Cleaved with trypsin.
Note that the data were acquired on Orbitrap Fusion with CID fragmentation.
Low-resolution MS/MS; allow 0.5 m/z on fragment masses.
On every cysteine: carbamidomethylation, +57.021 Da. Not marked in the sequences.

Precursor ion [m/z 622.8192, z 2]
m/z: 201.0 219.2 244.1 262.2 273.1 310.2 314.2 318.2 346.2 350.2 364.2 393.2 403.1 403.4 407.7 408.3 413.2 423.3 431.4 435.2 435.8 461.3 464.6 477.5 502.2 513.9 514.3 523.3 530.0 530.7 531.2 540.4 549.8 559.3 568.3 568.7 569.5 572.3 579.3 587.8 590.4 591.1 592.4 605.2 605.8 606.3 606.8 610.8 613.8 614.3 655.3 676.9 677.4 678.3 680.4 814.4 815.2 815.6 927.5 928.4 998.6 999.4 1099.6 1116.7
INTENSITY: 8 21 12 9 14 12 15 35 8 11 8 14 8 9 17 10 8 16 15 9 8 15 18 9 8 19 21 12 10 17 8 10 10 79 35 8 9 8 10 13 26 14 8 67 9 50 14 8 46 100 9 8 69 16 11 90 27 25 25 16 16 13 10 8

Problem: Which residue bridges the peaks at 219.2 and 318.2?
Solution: The residue mass of valine (V) is 99.1, which matches the gap of 99.0.

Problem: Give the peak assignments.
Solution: y5 = 461.3, y6 +E = 590.4, y7 +S = 677.4, y8 +H = 814.4, y9 +I = 927.5, y10^2+ +V = 513.9, b2 +FA = 219.2, b3 +V = 318.2, b4 +I = 431.4, b5 +H = 568.3, b6 +S = 655.3, b2-H2O = 201.0, b4-H2O = 413.2, a5 = 540.4, p-H2O^2+ = 614.3, y7 isotope = 678.3, y9 isotope = 928.4

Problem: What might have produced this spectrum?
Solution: FAVIHSEAGSAR
Confidence: confident

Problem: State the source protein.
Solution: Eukaryotic translation initiation factor 3 subunit B (AB1Y20_008112, A0AB34IWB1), residues 431 to 442.

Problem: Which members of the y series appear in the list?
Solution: y5, y6, y7, y8, y9 and y10.

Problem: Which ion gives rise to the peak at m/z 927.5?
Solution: The ion at m/z 927.5 is y9, corresponding to the last 9 residues (IHSEAGSAR), charge 1+.